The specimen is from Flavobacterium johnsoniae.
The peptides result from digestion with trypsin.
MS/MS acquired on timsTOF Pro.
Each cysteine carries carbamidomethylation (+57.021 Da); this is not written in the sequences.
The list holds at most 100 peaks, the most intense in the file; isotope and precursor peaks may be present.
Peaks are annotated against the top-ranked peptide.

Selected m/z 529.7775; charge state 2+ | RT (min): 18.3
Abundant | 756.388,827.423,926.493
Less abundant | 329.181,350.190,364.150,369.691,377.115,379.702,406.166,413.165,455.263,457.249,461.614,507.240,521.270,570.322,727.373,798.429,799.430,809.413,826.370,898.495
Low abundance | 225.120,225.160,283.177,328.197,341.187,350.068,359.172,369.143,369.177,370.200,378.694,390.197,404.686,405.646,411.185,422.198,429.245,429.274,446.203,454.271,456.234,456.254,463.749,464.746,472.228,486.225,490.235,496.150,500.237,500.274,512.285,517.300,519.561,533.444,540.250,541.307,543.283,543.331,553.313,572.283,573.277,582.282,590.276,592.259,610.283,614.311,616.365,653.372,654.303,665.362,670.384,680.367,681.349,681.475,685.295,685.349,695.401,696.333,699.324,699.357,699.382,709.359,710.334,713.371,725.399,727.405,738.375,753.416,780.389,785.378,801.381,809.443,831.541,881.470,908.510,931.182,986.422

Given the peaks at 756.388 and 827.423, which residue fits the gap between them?
The spacing comes out at 71.035. That corresponds to alanine (A), residue mass 71.037.

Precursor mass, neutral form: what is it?
The value is 1057.540 Da, the product of (m/z − 1.00728) and 2.

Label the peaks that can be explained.
* 328.20 = b4
* 350.19 = b7^2
* 369.69 = b8-18^2
* 378.69 = b8^2
* 463.75 = b10^2
* 570.32 = b6
* 681.35 = b7-18
* 738.38 = b8-18
* 756.39 = b8
* 799.43 = a9
* 809.41 = b9-18
* 827.42 = b9
* 898.50 = a10
* 926.49 = b10

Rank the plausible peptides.
KAGAELEGAVN [98%]